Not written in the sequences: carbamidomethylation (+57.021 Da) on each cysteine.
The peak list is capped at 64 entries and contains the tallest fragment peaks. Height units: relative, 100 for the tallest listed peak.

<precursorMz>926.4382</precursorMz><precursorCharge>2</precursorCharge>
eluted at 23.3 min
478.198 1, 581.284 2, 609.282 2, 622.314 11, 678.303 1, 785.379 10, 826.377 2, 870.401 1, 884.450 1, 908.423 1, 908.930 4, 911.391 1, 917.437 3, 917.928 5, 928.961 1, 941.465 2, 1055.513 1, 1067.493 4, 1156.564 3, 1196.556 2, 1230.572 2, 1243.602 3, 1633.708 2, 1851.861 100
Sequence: ISGSTYSTNGVYPSSGFK
How sure: probable
Modified residues: none; Elemental formula: C82H122N20O29; Monoisotopic mass: 1850.8687 Da; Precursor error: -3.7 ppm; Matched intensity: 90%; Cleavages seen: 8 of 17; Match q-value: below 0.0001; Measured neutral mass: 1850.862 Da
Fragment annotation:
* 622.314 = y6
* 785.379 = y7
* 884.450 = y8
* 941.465 = y9
* 1055.513 = y10
* 1156.564 = y11
* 1243.602 = y12
* 826.377 = y16(2+)
* 609.282 = b6
* 1067.493 = b11
* 1230.572 = b12
* 678.303 = b7-H2O
* 917.437 = parent-H2O(2+)
* 917.928 = parent-NH3(2+)
* 1851.861 = parent

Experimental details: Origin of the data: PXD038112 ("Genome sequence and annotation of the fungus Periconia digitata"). The analysed material came from Periconia digitata. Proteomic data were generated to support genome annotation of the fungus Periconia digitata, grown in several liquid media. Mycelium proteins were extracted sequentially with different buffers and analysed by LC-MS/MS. Conditions of this sample: strain: Y3 (CNCM I-4278); material: mycelium. Proteolysis: trypsin. Acquisition instrument: timsTOF Pro.